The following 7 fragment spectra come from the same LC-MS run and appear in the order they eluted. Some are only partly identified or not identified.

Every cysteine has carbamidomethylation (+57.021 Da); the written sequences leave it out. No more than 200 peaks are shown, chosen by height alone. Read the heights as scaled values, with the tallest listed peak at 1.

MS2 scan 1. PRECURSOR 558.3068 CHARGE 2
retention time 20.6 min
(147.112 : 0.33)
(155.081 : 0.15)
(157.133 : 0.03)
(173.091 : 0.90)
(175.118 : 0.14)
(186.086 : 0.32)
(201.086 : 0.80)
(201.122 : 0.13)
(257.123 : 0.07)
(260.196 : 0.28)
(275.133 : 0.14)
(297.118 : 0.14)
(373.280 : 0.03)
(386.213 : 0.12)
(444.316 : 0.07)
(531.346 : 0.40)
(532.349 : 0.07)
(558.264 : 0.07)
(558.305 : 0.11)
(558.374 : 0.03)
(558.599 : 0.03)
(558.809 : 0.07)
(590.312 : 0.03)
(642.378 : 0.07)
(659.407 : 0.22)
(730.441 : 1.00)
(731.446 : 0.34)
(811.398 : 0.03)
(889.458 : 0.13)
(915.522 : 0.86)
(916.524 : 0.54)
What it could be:
1. AEGQAQSAILK	secure, 99%
Chemical formula: C47H82N14O17
Mass error: +0.7 ppm
Bond coverage: 8 of 10
Measured neutral mass: 1114.599 Da
Annotation:
mz,ion
730.44,y7
173.09,a2
915.52,y9
201.09,b2
916.52,y9 13C
531.35,y5
731.45,y7 13C
147.11,y1
186.09,internal GQ
260.20,y2
659.41,y6
558.31,precursor++
558.81,precursor++ 13C
257.12,internal GQA
444.32,y4
642.38,y6-NH3
532.35,y5 13C
373.28,y3

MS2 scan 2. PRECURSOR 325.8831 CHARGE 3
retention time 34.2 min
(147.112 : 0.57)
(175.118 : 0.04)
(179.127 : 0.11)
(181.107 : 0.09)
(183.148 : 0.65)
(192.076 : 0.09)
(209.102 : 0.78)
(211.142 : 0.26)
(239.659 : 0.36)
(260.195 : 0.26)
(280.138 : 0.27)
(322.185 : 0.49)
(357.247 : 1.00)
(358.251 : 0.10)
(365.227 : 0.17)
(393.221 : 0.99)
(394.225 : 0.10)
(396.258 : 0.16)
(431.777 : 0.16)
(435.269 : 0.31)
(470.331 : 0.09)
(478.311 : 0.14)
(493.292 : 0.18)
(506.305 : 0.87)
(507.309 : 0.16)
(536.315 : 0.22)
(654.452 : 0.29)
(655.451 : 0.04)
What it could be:
1. IAHALLPIK	uncertain, 50%
2. IAHAILPIK	uncertain, 50%
Measured neutral mass: 974.627 Da
Annotation, assuming the first:
mz,ion
357.25,y3
393.22,b4
506.31,b5
209.10,internal AH
183.15,internal LP-CO
147.11,y1
322.19,b3
435.27,internal HALL
654.45,y6
280.14,internal AHA
211.14,internal LP
260.20,y2
365.23,a4
396.26,y7++
431.78,y8++
507.31,b5 13C
478.31,a5
179.13,y3++
394.23,b4 13C
358.25,y3 13C
181.11,internal AH-CO
470.33,y4
655.45,y6 13C

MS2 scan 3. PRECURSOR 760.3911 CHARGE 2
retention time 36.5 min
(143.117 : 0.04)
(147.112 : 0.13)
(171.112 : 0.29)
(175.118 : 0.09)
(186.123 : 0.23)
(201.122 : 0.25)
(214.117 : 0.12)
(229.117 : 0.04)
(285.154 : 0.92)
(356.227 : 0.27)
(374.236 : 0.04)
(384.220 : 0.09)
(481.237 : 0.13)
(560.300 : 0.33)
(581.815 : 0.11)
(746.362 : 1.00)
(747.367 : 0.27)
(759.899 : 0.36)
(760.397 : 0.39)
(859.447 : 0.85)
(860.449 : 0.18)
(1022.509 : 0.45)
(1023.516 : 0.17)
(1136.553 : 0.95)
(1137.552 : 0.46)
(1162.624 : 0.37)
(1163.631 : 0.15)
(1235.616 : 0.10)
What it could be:
1. VANVNYLGEGENIK	secure, 99%
Chemical formula: C66H106N18O23
Mass error: -0.1 ppm
Bond coverage: 9 of 13
Measured neutral mass: 1518.768 Da
Annotation:
mz,ion
746.36,y7
1136.55,y10
285.15,b3
859.45,y8
1137.55,y10 13C
1022.51,y9
560.30,y5
171.11,b2
747.37,y7 13C
356.23,y3-H2O
186.12,internal NV-CO
860.45,y8 13C
1023.52,y9 13C
147.11,y1
481.24,b5-NH3
214.12,internal NV
1235.62,y11
384.22,b4
143.12,a2
374.24,y3

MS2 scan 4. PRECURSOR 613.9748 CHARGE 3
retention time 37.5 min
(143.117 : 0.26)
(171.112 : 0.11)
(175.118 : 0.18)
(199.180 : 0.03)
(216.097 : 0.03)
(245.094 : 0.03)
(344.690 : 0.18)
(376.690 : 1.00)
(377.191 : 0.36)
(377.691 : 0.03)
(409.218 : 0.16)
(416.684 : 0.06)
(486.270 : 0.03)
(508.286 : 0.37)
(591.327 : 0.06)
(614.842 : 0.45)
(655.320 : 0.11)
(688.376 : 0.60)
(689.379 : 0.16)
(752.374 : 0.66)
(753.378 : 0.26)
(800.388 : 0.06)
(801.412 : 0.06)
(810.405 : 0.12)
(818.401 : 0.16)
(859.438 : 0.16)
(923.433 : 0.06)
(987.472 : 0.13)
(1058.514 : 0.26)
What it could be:
1. EFKVEANVGNPM[+15.9949]VAYR	probable, 90%
Chemical formula: C81H126N22O25S
Mass error: +2.2 ppm
Bond coverage: 7 of 15
Measured neutral mass: 1838.903 Da
Annotation:
mz,ion
376.69,y6++
752.37,y6
688.38,y6-CH4SO
508.29,y4
377.19,y6++ 13C
753.38,y6 13C
143.12,internal VA-CO
175.12,y1
344.69,y6-CH4SO++
689.38,y6-CH4SO 13C
859.44,y8-CH4SO
818.40,b7
409.22,y3
655.32,y5
171.11,internal VA
923.43,y8
591.33,y5-CH4SO
800.39,b7-H2O
245.09,internal PM[+15.9949]
377.69,y6++ 13C2
486.27,b4-H2O

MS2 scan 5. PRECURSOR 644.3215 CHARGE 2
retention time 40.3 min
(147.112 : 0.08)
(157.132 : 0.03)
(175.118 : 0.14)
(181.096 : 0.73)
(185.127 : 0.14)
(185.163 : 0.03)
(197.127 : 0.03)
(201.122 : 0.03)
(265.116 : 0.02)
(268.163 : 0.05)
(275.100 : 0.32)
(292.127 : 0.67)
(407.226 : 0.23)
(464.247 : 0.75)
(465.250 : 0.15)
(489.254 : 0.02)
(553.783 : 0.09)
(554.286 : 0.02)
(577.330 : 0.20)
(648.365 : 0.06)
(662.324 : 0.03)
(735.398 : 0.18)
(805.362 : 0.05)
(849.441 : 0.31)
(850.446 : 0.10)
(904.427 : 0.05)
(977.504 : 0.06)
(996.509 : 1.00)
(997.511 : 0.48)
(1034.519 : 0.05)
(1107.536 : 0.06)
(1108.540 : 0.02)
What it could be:
1. YQFNSAIGPYK	secure, 99%
Chemical formula: C61H86N14O17
Mass error: -0.8 ppm
Bond coverage: 8 of 10
Measured neutral mass: 1286.628 Da
Annotation:
mz,ion
996.51,y9
464.25,y4
292.13,b2
997.51,y9 13C
275.10,b2-NH3
849.44,y8
407.23,y3
577.33,y5
735.40,y7
465.25,y4 13C
185.13,internal AI
850.45,y8 13C
553.78,y10-H2O++
147.11,y1
1107.54,y10-NH3
648.37,y6
268.16,internal IGP
157.13,internal AI-CO
1108.54,y10-NH3 13C
554.29,y10-H2O++ 13C

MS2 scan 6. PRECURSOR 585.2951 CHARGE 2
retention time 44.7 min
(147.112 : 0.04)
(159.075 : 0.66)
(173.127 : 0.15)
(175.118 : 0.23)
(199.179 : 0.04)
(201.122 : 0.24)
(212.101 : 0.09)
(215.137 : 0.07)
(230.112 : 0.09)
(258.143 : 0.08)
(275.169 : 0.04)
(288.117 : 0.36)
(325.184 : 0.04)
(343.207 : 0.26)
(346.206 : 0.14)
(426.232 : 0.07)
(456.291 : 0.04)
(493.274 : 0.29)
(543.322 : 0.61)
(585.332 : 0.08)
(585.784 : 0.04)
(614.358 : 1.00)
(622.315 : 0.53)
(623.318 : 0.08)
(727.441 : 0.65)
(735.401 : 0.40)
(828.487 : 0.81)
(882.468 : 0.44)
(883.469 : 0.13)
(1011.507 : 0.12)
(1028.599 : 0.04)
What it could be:
1. SAEFIEFAQK	secure, 99%
Chemical formula: C54H80N12O17
Mass error: -0.7 ppm
Bond coverage: 8 of 9
Measured neutral mass: 1168.576 Da
Annotation:
mz,ion
159.08,b2
622.32,y5
882.47,y7
735.40,y6
288.12,b3
493.27,y4
346.21,y3
883.47,y7 13C
1011.51,y8
623.32,y5 13C
258.14,y2-NH3
147.11,y1
275.17,y2
Likely co-fragmented peptide: AASLTLASIPAR, 2+, precursor 585.85. Ions: y1 175.12, b3 230.11, y3 343.21, y4 456.29, y5 543.32, y6 614.36, y7 727.44, y8 828.49, y10 1028.60

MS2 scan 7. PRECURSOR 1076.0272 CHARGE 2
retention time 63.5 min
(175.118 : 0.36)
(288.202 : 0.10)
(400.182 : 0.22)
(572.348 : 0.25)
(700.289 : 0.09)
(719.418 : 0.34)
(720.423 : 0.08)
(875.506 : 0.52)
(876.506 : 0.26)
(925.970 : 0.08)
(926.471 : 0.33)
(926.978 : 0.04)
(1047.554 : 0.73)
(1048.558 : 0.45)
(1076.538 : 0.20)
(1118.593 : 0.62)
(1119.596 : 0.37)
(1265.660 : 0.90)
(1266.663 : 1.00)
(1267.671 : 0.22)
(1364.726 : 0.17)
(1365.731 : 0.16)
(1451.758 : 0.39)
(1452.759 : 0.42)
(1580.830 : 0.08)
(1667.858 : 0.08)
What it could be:
1. GQDPSSQSVFAGDGVFGQVIR	secure, 99%
Chemical formula: C93H143N27O32
Mass error: +0.3 ppm
Bond coverage: 11 of 20
Measured neutral mass: 2150.040 Da
Annotation:
mz,ion
1266.66,y12 13C
1265.66,y12
1047.55,y10
1118.59,y11
875.51,y8
1048.56,y10 13C
1452.76,y14 13C
1451.76,y14
1119.60,y11 13C
175.12,y1
719.42,y6
876.51,y8 13C
572.35,y5
1267.67,y12 13C2
400.18,internal PSSQ
1364.73,y13
1365.73,y13 13C
288.20,y2
700.29,b7
925.97,y18++
720.42,y6 13C

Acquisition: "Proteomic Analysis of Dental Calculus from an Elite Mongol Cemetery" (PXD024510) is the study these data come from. The sample: organism: Homo sapiens; material: dental calculus (archaeological); extract: SP3 protein extraction, trypsin digest. The digestion used trypsin. For these measurements the instrument was Q Exactive.